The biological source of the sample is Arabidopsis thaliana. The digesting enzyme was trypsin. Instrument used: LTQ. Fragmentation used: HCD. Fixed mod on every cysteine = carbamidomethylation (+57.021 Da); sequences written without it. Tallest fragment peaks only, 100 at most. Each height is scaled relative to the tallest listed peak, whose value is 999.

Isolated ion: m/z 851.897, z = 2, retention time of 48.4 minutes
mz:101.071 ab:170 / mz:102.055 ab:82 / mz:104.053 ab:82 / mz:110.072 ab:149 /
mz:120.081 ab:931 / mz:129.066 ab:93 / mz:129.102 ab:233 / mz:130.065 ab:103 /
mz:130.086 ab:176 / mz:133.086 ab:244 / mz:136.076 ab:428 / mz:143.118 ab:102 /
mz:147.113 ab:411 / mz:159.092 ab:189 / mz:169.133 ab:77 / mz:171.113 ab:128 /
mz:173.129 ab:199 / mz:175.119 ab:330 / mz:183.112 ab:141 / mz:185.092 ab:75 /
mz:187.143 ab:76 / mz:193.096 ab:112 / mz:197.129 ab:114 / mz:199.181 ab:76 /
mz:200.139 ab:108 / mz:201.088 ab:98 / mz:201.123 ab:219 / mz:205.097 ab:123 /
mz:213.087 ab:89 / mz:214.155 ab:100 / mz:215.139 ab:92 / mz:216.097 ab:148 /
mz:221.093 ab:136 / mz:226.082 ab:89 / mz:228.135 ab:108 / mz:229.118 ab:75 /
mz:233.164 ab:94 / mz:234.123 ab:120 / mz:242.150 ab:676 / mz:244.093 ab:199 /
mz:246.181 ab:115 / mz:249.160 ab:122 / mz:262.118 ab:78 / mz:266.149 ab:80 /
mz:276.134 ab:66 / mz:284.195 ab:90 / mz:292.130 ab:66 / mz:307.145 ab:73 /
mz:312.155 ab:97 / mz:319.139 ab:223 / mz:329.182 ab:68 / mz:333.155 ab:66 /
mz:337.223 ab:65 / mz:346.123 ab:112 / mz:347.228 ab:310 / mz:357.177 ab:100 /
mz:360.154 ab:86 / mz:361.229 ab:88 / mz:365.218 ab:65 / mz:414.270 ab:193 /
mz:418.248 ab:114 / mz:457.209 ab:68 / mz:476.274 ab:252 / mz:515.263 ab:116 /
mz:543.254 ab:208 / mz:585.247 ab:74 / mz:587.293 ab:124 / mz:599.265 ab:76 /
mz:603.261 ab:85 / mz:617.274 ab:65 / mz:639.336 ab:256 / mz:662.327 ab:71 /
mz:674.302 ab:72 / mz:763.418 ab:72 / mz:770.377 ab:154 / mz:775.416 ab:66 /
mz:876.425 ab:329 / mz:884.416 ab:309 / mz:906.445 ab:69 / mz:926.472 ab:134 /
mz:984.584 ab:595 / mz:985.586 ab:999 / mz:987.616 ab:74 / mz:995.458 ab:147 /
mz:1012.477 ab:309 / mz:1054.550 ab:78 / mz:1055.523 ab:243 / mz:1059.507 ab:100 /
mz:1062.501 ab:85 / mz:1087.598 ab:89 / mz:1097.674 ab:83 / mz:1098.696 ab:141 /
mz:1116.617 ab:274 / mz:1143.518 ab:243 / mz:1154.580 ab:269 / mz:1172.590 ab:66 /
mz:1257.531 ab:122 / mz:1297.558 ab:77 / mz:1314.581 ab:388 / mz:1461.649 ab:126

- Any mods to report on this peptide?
  None.

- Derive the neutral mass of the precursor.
  Result 1701.779 Da; calc: (m/z − 1.00728) × 2.

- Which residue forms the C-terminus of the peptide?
  It is lysine (K).

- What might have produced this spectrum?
  AGIFGNMQNMYETVK
Posterior probability: 99%

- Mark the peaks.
  101.071 a2 | 102.055 imm(E) | 104.053 imm(M) | 120.081 imm(F) | 129.066 b2 | 129.102 y1-H2O | 130.086 y1-NH3 | 136.076 imm(Y) | 147.113 y1 | 214.155 a3 | 242.150 b3 | 246.181 y2 | 319.139 int(FGN) | 347.228 y3 | 476.274 y4 | 543.254 b6-NH3 | 639.336 y5 | 674.302 b7-NH3 | 770.377 y6 | 884.416 y7 | 995.458 y8-NH3 | 1012.477 y8 | 1143.518 y9 | 1297.558 y11-NH3 | 1314.581 y11 | 1461.649 y12

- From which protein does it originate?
  Nucleoid-associated protein At2g24020, chloroplastic (STIC2, O82230), residues 69 to 83.

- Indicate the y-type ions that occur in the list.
  y1, y2, y3, y4, y5, y6, y7, y8, y9, y11 and y12.

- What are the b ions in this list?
  b2 and b3.